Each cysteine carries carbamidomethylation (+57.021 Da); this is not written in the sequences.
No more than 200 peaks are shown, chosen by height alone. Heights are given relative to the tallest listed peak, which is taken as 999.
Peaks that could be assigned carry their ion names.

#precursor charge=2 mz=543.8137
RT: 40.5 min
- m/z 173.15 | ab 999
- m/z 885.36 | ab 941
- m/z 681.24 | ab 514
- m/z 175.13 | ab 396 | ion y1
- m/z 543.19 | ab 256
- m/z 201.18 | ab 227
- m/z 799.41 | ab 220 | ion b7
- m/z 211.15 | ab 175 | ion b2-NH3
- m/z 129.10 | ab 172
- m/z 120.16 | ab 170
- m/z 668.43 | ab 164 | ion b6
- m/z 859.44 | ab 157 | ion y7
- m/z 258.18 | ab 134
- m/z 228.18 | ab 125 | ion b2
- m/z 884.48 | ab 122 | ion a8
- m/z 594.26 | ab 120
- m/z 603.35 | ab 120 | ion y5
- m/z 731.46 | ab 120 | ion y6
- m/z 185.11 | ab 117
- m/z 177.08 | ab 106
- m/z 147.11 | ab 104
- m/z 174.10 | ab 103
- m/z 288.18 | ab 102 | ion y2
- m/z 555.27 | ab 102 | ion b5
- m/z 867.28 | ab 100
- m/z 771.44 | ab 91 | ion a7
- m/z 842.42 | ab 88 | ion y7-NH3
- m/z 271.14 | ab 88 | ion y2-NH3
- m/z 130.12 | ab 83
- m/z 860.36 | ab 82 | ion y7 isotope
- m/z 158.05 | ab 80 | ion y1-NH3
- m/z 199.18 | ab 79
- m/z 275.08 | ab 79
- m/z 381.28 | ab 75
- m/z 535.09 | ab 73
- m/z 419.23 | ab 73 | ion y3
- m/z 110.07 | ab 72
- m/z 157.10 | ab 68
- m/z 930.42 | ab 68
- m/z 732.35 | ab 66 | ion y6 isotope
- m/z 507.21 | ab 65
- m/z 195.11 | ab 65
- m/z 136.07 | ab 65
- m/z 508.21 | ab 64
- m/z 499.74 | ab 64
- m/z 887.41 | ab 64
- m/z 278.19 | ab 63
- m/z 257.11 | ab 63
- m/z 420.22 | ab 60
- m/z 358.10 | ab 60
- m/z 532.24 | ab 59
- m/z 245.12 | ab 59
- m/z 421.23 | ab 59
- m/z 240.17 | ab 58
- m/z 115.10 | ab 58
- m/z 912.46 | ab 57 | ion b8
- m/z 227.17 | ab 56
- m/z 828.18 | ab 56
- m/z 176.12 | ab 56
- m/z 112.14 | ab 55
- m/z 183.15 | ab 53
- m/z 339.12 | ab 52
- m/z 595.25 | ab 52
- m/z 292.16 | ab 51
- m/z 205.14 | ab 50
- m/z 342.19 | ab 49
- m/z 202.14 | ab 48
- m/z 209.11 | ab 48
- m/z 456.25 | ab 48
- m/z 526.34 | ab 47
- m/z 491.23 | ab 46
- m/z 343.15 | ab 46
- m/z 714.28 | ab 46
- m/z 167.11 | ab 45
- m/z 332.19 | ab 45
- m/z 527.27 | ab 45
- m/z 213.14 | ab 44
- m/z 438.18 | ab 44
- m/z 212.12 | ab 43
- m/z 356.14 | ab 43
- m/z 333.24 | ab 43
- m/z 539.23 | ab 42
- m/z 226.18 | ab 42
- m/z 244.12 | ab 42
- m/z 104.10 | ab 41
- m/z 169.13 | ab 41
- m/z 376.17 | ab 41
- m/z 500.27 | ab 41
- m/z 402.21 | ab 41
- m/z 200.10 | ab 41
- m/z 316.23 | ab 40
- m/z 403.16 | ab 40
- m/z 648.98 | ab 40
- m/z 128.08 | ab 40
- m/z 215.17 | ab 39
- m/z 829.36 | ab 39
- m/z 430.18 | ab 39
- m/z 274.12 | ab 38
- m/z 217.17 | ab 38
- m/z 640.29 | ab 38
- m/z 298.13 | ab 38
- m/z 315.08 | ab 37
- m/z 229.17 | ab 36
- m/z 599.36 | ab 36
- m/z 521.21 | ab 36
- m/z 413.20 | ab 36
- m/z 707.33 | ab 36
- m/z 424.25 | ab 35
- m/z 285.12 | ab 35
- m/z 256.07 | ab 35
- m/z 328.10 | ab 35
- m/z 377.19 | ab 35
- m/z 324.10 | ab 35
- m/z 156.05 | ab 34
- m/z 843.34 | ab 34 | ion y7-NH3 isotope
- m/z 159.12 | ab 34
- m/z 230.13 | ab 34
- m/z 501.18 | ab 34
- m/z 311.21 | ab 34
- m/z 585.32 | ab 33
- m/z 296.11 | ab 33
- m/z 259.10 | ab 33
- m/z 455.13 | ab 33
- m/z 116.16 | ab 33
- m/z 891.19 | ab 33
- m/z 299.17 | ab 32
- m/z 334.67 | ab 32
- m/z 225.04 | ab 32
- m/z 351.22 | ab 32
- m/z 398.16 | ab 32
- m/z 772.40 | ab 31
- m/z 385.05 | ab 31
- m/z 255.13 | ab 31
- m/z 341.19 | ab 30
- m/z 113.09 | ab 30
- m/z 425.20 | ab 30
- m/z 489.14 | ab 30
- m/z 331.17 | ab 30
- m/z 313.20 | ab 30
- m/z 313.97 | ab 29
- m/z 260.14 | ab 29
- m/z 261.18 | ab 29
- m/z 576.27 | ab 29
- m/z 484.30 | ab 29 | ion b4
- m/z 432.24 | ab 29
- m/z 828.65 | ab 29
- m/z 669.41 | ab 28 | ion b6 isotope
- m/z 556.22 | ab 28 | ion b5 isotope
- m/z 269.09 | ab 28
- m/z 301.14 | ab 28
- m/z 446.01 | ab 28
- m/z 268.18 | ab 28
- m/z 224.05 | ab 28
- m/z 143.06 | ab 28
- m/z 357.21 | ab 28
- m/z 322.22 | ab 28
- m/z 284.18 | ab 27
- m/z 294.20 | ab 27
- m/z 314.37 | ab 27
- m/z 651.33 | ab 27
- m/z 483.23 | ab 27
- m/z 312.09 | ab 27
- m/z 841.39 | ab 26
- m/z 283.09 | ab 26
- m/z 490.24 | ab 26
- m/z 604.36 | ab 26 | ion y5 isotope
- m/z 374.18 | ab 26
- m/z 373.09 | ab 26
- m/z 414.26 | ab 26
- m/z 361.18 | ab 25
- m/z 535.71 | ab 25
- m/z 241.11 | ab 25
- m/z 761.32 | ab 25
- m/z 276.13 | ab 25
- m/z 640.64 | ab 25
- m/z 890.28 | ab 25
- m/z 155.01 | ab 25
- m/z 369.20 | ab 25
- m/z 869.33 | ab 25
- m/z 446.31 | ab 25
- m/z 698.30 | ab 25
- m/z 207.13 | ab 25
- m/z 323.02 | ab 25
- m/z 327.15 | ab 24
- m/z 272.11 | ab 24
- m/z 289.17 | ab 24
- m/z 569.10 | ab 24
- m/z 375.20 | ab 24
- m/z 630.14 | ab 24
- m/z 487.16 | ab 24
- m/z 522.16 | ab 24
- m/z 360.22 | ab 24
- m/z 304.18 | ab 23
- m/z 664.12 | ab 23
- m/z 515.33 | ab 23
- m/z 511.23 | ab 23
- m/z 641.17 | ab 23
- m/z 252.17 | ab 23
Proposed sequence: ARQQALMLR (almost certain)
PTMs: none; Mass error: +0.1 ppm; Matched intensity: 20%; Backbone bonds with an ion: 7 of 8; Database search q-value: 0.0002; Protein match: Phage shock protein A (pspA, P0AFM7); Protein positions: 134-142; Order taken from the database: A1-R2

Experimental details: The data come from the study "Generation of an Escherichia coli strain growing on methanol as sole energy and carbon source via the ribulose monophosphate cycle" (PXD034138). The sample analysed here came from Escherichia coli. The sample: material: cells. The protein sample was treated with trypsin for digestion. Acquisition instrument: Orbitrap Fusion Lumos. Fragment m/z values are accurate only to about 0.5.